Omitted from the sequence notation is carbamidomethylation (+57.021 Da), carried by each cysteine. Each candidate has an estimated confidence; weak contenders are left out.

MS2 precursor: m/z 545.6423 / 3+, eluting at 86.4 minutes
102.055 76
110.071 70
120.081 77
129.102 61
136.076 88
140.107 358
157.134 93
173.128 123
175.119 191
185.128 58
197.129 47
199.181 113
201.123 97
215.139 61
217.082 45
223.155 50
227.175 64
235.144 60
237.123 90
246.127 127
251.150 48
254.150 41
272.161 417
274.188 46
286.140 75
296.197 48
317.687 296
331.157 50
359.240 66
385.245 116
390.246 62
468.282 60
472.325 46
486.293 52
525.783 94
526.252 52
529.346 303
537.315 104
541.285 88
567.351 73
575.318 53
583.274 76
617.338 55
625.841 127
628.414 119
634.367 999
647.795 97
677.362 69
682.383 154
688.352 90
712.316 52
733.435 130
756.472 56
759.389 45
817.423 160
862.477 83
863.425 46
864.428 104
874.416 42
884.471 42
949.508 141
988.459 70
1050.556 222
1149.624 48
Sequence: SK[Propionyl]ITVTSEVPFSKR (0.90)
Molecular formula: C73H123N19O23; Theoretical neutral mass: 1633.9039 Da; Precursor mass error: +0.7 ppm; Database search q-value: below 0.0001; From protein: Large ribosomal subunit protein eL22 (RPL22, P35268); Position in protein: 68-81
Peak annotations: y5+ at 634.367; b2+ at 272.161; y5++ at 317.687; y9+ at 1050.556; y1+ at 175.119; y12++ at 682.383; y8+ at 949.508; y6+ at 733.435; y11++ at 625.841; int. TV-CO at 173.128; b3+ at 385.245; y4+ at 537.315; int. TV at 201.123; y9++ at 525.783; y7+ at 862.477; F immonium at 120.081; E immonium at 102.055; b5-H2O+ at 567.351; y3+ at 390.246; int. IT at 215.139; b4-H2O+ at 468.282; y5-NH3+ at 617.338; y10++ at 575.318; b4+ at 486.293; y10+ at 1149.624; int. VP at 197.129; int. SE at 217.082; b8-H2O+ at 884.471; b2-H2O+ at 254.150

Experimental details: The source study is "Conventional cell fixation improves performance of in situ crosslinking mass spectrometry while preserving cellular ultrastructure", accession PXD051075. The study's record names Escherichia coli and Homo sapiens. Experimental condition: strain: A549; material: cells; treatment: 4% formaldehyde fixation; dose: 1 mM labeling reagent; time: 30 min labeling; medium: Ham's F-12K with 10% FBS. Cleavage enzyme: trypsin. Spectra from Orbitrap Eclipse, fragmentation method HCD.